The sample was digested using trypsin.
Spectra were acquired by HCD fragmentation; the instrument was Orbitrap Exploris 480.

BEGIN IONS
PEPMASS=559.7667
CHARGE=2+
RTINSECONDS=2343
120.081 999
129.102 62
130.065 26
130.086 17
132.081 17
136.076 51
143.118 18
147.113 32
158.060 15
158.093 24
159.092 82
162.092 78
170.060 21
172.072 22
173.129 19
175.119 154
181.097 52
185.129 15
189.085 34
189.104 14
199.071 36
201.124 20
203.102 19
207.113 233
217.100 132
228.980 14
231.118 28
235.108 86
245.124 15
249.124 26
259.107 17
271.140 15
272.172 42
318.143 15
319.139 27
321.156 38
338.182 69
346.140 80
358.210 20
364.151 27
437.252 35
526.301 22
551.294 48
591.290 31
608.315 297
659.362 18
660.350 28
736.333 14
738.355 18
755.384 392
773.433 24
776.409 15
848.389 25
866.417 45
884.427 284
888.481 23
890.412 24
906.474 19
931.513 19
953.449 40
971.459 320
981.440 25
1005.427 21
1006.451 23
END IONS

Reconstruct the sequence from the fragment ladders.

The uncharged mass of the precursor at m/z 559.7667 (2+) is 1117.519 Da.

From the C-terminus, the y series, with water plus one proton (19.018) as its origin:
y1 175.119: +156.101 = R
y2 338.182: +163.063 = Y
y3 437.252: +99.070 = V
y4 551.294: +114.042 = N
y5 608.315: +57.021 = G
y6 755.384: +147.069 = F
y7 884.427: +129.043 = E
y8 971.459: +87.032 = S
The last y ion falls 147.07 short of MH+, which corresponds to F

b fragments, read from the N-terminus, starting with one proton (1.007):
b2 235.108: +234.101 = a gap consistent with A + Y, or F + S, or H + P
b3 364.151: +129.043 = E

The matching sequence is FSEFGNVYR, which has a calculated mass of 1117.519 Da.

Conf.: secure, 99%
Fragment matches: [(120.08, "imm(F)"), (136.08, "imm(Y)"), (158.09, "y1-NH3"), (172.07, "internal-GN"), (175.12, "y1"), (207.11, "a2"), (217.10, "b2-H2O"), (235.11, "b2"), (271.14, "internal-GNV"), (319.14, "internal-FGN"), (321.16, "y2-NH3"), (338.18, "y2"), (346.14, "b3-H2O"), (364.15, "b3"), (437.25, "y3"), (551.29, "y4"), (591.29, "y5-NH3"), (608.32, "y5"), (738.36, "y6-NH3"), (755.38, "y6"), (866.42, "y7-H2O"), (884.43, "y7"), (953.45, "y8-H2O"), (971.46, "y8")]